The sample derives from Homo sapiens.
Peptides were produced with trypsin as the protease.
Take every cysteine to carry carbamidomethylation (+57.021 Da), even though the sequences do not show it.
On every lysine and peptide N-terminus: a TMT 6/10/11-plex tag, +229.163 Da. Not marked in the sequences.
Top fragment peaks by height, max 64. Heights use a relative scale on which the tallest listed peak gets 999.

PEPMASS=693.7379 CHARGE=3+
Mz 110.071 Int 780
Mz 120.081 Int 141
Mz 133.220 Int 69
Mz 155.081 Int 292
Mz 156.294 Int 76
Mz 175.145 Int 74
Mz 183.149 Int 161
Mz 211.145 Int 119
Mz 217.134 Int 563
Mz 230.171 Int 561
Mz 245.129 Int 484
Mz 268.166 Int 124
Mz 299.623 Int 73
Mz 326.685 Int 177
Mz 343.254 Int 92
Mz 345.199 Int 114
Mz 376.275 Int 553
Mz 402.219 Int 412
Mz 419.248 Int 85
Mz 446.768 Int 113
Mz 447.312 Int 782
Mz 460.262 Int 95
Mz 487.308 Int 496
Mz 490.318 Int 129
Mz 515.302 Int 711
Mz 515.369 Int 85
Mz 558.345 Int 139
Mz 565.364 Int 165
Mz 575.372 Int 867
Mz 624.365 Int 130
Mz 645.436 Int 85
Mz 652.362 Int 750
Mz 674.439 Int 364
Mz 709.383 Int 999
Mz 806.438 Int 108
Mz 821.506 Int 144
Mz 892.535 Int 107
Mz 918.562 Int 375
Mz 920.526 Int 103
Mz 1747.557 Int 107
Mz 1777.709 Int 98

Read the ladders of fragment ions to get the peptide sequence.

The precursor has m/z 693.7379 and charge 3+, which gives a neutral mass of 2078.192 Da.

With water plus a proton (19.018) as the starting point, the y ladder from the C-terminus reads:
y1 376.275: +357.257 = K(+229.16)
y2 447.312: +71.037 = A
y3 575.372: +128.060 = Q
y4 674.439: +99.067 = V
y5 821.506: +147.067 = F
y6 918.562: +97.056 = P
Gap from the last y ion to MH+: 1160.64 = a stretch that the mass alone does not identify

Series: b; read from: N-terminus; start: a proton (1.007):
b1 345.199: +344.192 = D with the terminal +229.16
b2 402.219: +57.020 = G
b3 515.302: +113.083 = L/I
b4 652.362: +137.060 = H
b5 709.383: +57.021 = G
b6 806.438: +97.055 = P

Given the precursor mass, the b ion at 806.438 and the y ion at 918.562 break bonds that are 355.21 apart: a stretch that the mass alone does not identify

Combined: DGLHGP(355.21 Da)PFVQAK. These steps give only the mass of each gap. Read L as L or I.

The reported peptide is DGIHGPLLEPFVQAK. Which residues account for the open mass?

LLE weighs 355.211, for the gap of 355.21.
Whole peptide: calculated 2078.193 Da, measured 2078.192.

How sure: 99%
Fragment annotation:
y1+	376.275
y2+	447.312
y3+	575.372
y4+	674.439
y5+	821.506
y6+	918.562
b1+	345.199
b2+	402.219
b3+	515.302
b4+	652.362
b4++	326.685
b5+	709.383
b6+	806.438
b7++	460.262
y3-NH3+	558.345
a3+	487.308
a4+	624.365
GP internal	155.081
PL-CO internal	183.149
PL internal	211.145
PF-CO internal	217.134
PF internal	245.129
GPL internal	268.166
H immonium	110.071
F immonium	120.081
intact tag	230.171